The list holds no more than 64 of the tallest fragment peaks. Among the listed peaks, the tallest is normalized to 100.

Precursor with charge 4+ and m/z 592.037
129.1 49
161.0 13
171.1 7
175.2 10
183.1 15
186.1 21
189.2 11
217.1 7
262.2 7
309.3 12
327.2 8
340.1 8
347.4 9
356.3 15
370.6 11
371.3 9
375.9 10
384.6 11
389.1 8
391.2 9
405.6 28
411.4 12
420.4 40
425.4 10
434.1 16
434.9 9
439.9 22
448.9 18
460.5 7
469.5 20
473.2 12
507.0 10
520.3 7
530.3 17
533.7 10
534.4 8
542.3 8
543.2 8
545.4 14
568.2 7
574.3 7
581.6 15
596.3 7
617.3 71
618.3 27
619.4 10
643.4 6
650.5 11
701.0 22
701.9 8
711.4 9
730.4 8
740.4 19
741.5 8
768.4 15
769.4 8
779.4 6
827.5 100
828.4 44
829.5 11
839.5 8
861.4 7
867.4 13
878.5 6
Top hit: RKLS(ph)EDGVTDGDGKPIPESER
Match probability: 98%
Alternative assignments: none in contention
Modified residues: phosphorylation on S4; Share of listed intensity explained: 46%; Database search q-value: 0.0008; Protein: Chromatin structure-remodeling complex protein RSC3 (RSC3, Q06639); Species: Saccharomyces cerevisiae; Observed mass: 2364.119 Da; Residues whose order the peaks leave open: R1-V8, D10-D12, G13-K14, S19-E20
What each peak is: [(129.1, "a1"), (175.2, "y1"), (309.3, "y5++"), (356.3, "b6-H3PO4++"), (391.2, "y3"), (507.0, "y9++"), (520.3, "y4"), (542.3, "b10-H3PO4++"), (596.3, "b5-H3PO4"), (617.3, "y5"), (618.3, "y5 isotope"), (650.5, "y12++"), (701.0, "y13++"), (711.4, "b6-H3PO4"), (730.4, "y6"), (768.4, "b7-H3PO4"), (827.5, "y7"), (828.4, "y7 isotope"), (867.4, "b8-H3PO4")]

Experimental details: The sample analysed here came from Saccharomyces cerevisiae. The study examines how the TORC1 regulators Ait1, Gcn2 and SEAC/GATOR tune TORC1 signalling in budding yeast as cells shift from glutamine to proline medium and then to complete nitrogen starvation. Phosphoproteomics, with total protein measured from the enrichment flow-through, is compared across mutant strains and nitrogen conditions. Digestion: trypsin. Spectra from Orbitrap Fusion Lumos. Low-resolution MS/MS; allow 0.5 m/z on fragment masses.